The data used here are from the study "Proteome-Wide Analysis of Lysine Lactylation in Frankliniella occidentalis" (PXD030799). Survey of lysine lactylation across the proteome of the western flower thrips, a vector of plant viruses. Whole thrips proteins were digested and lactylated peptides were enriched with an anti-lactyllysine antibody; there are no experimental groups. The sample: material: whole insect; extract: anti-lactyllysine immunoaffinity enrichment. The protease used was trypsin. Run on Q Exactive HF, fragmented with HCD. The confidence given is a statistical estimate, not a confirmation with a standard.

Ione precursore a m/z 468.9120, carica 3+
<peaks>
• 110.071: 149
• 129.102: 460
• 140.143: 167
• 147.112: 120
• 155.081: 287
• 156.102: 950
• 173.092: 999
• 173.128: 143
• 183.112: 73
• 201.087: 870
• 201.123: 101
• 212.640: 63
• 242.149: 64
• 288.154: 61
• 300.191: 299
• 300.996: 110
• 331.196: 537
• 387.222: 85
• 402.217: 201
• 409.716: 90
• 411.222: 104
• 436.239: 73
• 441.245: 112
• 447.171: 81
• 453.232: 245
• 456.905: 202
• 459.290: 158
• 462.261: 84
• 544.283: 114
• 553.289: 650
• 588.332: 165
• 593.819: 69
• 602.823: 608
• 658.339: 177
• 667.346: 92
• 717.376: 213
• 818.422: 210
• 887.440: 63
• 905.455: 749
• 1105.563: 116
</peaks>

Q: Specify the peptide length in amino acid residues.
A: It contains 12 residues.

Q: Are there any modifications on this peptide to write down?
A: Yes. Modification list: lactylation on K4.

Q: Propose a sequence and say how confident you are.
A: AEVK[Lactyl]STEEKPSK
Confidence in the match: 0.90
Alternatives: n/a

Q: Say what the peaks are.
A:
| m/z | ion |
|---|---|
| 147.112 | y1+ +K |
| 331.196 | y3+ +PS |
| 459.290 | y4+ +K |
| 588.332 | y5+ +E |
| 717.376 | y6+ +E |
| 818.422 | y7+ +T |
| 409.716 | y7++ |
| 905.455 | y8+ +S |
| 453.232 | y8++ |
| 1105.563 | y9+ +K[Lactyl] |
| 553.289 | y9++ |
| 602.823 | y10++ +V |
| 402.217 | y10+++ |
| 667.346 | y11++ +E |
| 201.087 | b2+ +AE |
| 129.102 | y1-H2O+ |
| 887.440 | y8-H2O+ |
| 544.283 | y9-H2O++ |
| 593.819 | y10-H2O++ |
| 658.339 | y11-H2O++ |
| 173.092 | a2+ |
| 288.154 | int. K[Lactyl]S |
| 300.191 | int. VK[Lactyl] |
| 387.222 | int. VK[Lactyl]S |
| 447.171 | int. STEE |